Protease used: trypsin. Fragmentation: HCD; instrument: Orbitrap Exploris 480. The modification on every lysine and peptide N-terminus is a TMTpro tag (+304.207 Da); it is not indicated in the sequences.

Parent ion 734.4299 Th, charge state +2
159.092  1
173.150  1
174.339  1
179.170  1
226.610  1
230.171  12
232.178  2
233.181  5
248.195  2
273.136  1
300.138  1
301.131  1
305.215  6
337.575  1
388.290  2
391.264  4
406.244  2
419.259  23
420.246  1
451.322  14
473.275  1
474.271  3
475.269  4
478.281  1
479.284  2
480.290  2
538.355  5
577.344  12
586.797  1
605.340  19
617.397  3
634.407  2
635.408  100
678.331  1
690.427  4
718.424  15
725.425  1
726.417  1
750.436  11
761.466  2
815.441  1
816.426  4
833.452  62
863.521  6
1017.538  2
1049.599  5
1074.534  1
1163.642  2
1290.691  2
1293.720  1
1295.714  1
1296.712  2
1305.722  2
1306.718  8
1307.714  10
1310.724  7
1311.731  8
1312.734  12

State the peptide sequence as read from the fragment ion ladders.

The precursor ion (m/z 734.4299, charge 2+) has a neutral mass of 1466.845 Da.

y ladder (C-terminus first), start = water + proton (19.018):
y1 451.322: +432.304 = K(+304.21)
y2 538.355: +87.033 = S
y3 635.408: +97.053 = P
y4 750.436: +115.028 = D
y5 863.521: +113.085 = L/I
y6 1049.599: +186.078 = W
Subtracting the last y ion from MH+: 418.25 = N with the terminal +304.21

b ions: N-terminus first, starting mass one proton (1.007):
b1 419.259: +418.252 = N with the terminal +304.21
b2 605.340: +186.081 = W
b3 718.424: +113.084 = L/I
b4 833.452: +115.028 = D
b6 1017.538: +184.086 = tentatively P + S, order unknown
Last b ion to whole peptide (MH+, less water): 432.30 = K(+304.21)

It matches NWLDPSK, which is 1466.838 Da by calculation. The mass differences alone cannot distinguish L from I.

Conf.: 99%
Assignments:
159.09,W immonium
305.22,intact tag
391.26,a1
419.26,b1
451.32,y1
538.36,y2
577.34,a2
605.34,b2
617.40,y3-H2O
635.41,y3
690.43,a3
718.42,b3
725.43,p-H2O^2+
750.44,y4
815.44,b4-H2O
816.43,b4-NH3
833.45,b4
863.52,y5
1017.54,b6
1049.60,y6